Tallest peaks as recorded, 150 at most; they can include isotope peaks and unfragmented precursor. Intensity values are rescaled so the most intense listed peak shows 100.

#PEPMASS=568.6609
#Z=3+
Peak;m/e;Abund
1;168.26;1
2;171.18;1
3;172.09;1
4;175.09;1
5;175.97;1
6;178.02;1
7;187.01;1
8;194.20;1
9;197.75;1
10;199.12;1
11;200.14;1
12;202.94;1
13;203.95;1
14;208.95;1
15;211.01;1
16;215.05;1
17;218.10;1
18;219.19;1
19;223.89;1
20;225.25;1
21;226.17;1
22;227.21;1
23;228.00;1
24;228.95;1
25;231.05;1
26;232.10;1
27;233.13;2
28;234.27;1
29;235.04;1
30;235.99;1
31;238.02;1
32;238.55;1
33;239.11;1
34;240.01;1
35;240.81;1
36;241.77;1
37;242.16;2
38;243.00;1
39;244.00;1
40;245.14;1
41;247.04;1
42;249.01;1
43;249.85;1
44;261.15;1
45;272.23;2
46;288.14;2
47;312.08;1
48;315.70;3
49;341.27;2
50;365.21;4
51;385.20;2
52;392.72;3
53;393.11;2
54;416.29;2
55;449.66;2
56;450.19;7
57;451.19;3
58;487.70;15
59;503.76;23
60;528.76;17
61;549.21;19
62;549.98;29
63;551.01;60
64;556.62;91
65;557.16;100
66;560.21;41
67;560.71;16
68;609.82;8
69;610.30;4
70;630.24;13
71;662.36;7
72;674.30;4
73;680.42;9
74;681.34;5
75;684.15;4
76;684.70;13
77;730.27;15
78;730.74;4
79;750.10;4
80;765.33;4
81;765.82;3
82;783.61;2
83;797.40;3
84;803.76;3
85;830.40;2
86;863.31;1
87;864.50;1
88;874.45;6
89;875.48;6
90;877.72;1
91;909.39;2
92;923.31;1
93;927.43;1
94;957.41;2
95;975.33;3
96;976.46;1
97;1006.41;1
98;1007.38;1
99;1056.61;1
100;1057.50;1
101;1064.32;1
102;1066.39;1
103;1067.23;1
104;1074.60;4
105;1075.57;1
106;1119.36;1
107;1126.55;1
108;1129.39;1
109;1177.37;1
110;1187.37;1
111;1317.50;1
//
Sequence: EPLQVLPPTVVDQIR 99%
Chemical formula: C77H130N20O23; Calculated mass: 1702.9618 Da; Precursor error: -0.5 ppm; Bond coverage: 5 of 14; Precursor neutral mass: 1702.961 Da; Order not shown by the fragments: E1-L6, V11-I14
Peak assignments:
  315.70 y5^2
  365.21 y6^2
  450.19 b4-H2O
  503.76 y9-H2O^2
  528.76 b10-H2O^2
  549.21 b5-H2O
  560.21 y10-H2O^2
  609.82 y11-H2O^2
  630.24 y5
  662.36 b6-H2O
  680.42 b6
  681.34 b6 M+1
  730.27 y13-H2O^2
  765.33 b14^2
  874.45 b8
  975.33 b9
  976.46 b9 M+1
  1074.60 b10
  1075.57 b10 M+1

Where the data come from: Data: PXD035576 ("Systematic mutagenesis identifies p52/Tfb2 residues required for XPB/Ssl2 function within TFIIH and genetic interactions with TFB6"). Species of origin: Saccharomyces cerevisiae. Conditions of this sample: material: Rad3-protein A immunoprecipitate (TFIIH) from whole-cell extract; medium: CSM minus leucine; extract: IgG pull-down, TEV elution, trypsin digest. The protease used was trypsin. The instrument in this experiment was Orbitrap Eclipse. Fragment tolerance: 0.5 m/z.